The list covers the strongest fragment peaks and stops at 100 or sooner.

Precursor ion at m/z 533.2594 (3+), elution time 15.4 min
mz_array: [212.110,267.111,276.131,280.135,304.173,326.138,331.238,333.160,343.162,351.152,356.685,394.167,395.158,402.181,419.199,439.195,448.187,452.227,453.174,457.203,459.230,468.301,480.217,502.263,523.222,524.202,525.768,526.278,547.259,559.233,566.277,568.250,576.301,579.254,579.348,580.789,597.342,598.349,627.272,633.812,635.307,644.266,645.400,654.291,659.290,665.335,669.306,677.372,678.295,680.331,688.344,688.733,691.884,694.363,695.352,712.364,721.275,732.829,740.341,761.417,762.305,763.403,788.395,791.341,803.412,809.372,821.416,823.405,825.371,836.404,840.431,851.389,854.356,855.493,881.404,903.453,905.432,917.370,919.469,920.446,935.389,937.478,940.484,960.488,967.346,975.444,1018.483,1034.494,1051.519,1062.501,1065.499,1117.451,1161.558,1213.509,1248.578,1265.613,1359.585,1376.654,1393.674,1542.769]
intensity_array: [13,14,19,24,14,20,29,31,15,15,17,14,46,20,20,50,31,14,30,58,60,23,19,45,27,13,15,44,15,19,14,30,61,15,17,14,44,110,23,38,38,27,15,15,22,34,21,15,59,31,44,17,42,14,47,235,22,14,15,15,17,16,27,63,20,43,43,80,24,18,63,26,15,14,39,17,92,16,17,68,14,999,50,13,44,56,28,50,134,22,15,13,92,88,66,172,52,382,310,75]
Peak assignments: 331.238 = y3; 468.301 = y4; 597.342 = y5; 712.364 = y6; 356.685 = y6²⁺; 840.431 = y7; 937.478 = y8; 1051.519 = y9; 1265.613 = y11; 1393.674 = y12; 333.160 = b3; 448.187 = b4; 547.259 = b5; 694.363 = y6-H2O; 695.352 = y6-NH3; 823.405 = y7-NH3; 919.469 = y8-H2O; 920.446 = y8-NH3; 1034.494 = y9-NH3; 1248.578 = y11-NH3; 1376.654 = y12-NH3; 688.344 = y12-H2O²⁺; 644.266 = b6-NH3; 740.341 = b7-H2O; 267.111 = internal EH; 343.162 = internal QDV; 453.174 = internal DEHA; 678.295 = internal PQDEHA
ID: GFQDVNPQDEHALK
Confidence: confident, 99%
Modifications: none
Molecular formula: C69H104N20O24
Matched intensity: 58%
Bonds covered: 10 of 13
Neutral mass: 1596.756 Da
Specificity: one end was not made by the enzyme
Stretches of unproven order: G1-F2, A12-K14

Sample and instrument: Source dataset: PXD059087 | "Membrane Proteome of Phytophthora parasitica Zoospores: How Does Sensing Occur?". Material from Phytophthora nicotianae was analysed. Recorded for this sample: material: zoospore flagella membrane fraction; time: zoospore stage; medium: V8 liquid medium, then 2% water agar for 7 days, zoospores released in water; extract: membrane-enriched (Mem-PER), SDS-PAGE gel band in-gel tryptic digest. Digestion: trypsin. Instrument: timsTOF Pro.